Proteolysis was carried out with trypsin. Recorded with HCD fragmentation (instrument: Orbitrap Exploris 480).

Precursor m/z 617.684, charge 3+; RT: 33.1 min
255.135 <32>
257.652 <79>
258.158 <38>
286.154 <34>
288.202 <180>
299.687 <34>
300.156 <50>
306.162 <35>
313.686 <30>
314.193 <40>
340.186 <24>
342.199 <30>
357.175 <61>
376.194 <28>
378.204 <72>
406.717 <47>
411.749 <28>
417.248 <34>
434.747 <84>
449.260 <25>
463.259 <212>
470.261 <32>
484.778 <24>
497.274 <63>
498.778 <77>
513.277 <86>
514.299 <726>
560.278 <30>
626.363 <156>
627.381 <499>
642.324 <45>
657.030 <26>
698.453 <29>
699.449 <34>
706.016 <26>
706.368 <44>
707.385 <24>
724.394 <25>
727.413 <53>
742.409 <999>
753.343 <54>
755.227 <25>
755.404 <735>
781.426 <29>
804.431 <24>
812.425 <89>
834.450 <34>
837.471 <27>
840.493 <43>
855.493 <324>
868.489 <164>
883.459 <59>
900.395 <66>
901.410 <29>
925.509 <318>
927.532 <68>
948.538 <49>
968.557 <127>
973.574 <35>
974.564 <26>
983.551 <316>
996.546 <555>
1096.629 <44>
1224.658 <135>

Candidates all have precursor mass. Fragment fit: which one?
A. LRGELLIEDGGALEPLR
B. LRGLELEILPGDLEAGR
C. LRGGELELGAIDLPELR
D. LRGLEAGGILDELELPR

C, i.e. LRGGELELGAIDLPELR. Series b and y, matched ions: 6 for A, 1 for B, 22 for C and 6 for D.

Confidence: 99%
Labelled peaks: 257.652 = y4 2+, 288.202 = y2, 300.156 = int. GEL, 313.686 = b6 2+, 314.193 = y5 2+, 340.186 = int. LPE, 357.175 = int. GGEL, 378.204 = b7 2+, 417.248 = y3, 434.747 = b8 2+, 463.259 = b9 2+, 497.274 = y4-NH3, 498.778 = b10 2+, 513.277 = b5, 514.299 = y4, 626.363 = b6, 627.381 = y5, 724.394 = y6-H2O, 727.413 = a7, 742.409 = y6, 755.404 = b7, 840.493 = a8, 855.493 = y7, 868.489 = b8, 925.509 = b9, 968.557 = a10, 983.551 = y9, 996.546 = b10, 1096.629 = y10, 1224.658 = b12